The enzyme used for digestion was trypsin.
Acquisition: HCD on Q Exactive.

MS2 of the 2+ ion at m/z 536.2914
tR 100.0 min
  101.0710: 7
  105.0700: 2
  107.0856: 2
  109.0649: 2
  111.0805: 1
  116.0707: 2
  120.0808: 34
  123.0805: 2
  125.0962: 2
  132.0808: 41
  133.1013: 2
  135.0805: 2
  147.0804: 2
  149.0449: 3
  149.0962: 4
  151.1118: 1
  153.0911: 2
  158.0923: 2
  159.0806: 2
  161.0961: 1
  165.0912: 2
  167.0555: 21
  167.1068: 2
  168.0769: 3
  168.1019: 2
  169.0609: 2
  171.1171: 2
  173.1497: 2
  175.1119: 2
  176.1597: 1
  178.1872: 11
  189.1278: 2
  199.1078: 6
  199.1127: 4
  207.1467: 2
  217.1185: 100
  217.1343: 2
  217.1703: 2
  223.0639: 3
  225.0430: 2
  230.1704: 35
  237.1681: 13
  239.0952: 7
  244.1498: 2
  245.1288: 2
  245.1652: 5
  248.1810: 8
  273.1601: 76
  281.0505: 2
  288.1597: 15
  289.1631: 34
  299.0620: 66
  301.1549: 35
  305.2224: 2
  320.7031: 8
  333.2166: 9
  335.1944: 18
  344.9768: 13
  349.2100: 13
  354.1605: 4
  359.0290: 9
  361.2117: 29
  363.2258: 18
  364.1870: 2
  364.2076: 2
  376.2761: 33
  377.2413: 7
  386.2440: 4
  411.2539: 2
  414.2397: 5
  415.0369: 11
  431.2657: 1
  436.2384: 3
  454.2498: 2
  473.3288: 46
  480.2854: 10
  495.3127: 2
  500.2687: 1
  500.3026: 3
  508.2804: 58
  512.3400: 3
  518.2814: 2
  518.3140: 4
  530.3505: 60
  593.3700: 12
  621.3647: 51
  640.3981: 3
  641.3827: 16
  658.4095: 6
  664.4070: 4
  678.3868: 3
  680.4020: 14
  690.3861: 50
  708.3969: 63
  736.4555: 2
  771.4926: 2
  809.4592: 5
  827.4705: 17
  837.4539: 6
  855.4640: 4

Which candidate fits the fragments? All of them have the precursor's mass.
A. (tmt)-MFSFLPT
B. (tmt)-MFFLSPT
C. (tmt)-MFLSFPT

C, i.e. (tmt)-MFLSFPT.

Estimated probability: 85%
Annotated peaks:
m/z 120.0808: imm(F)
m/z 199.1078: y2-H2O
m/z 217.1185: y2
m/z 230.1704: cleaved tag
m/z 333.2166: a1
m/z 361.2117: b1
m/z 364.1870: y3
m/z 480.2854: a2
m/z 508.2804: b2
m/z 593.3700: a3
m/z 621.3647: b3
m/z 680.4020: a4
m/z 690.3861: b4-H2O
m/z 708.3969: b4
m/z 827.4705: a5
m/z 837.4539: b5-H2O
m/z 855.4640: b5